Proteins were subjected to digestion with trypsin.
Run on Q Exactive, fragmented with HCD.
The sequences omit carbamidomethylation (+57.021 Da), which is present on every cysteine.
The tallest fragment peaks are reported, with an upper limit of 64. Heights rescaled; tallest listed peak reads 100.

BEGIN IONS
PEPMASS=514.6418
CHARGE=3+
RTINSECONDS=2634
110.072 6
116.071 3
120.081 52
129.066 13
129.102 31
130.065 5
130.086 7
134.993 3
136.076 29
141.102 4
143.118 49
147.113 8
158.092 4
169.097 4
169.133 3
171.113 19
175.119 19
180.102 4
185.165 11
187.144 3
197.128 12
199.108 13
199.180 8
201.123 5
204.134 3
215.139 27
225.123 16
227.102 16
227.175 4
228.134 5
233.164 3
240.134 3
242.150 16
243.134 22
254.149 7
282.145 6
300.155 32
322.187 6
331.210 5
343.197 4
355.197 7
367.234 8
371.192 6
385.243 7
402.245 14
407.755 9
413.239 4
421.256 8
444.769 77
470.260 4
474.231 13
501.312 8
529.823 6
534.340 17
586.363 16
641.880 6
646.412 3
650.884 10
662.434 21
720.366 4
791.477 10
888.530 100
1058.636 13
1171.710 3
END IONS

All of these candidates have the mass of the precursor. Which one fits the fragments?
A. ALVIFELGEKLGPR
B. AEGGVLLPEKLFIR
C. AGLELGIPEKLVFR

C
Number of matched b and y ions: 1 for A, 1 for B and 17 for C.

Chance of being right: 0.99
Fragment annotation:
- 120.081: immonium F
- 129.066: b2
- 143.118: internal GL-CO
- 158.092: y1-NH3
- 171.113: internal GL
- 175.119: y1
- 199.108: internal PE-CO
- 215.139: internal LE-CO
- 225.123: internal LE-H2O
- 227.102: internal PE
- 242.150: b3
- 243.134: internal LE
- 282.145: internal GLE-H2O
- 300.155: internal GLE
- 322.187: y2
- 343.197: a4
- 355.197: internal PEK
- 371.192: b4
- 413.239: internal GLEL
- 421.256: y3
- 444.769: y7^2+
- 501.312: y8^2+
- 529.823: y9^2+
- 534.340: y4
- 586.363: y10^2+
- 641.880: y11-H2O^2+
- 650.884: y11^2+
- 662.434: y5
- 791.477: y6
- 888.530: y7
- 1058.636: y9
- 1171.710: y10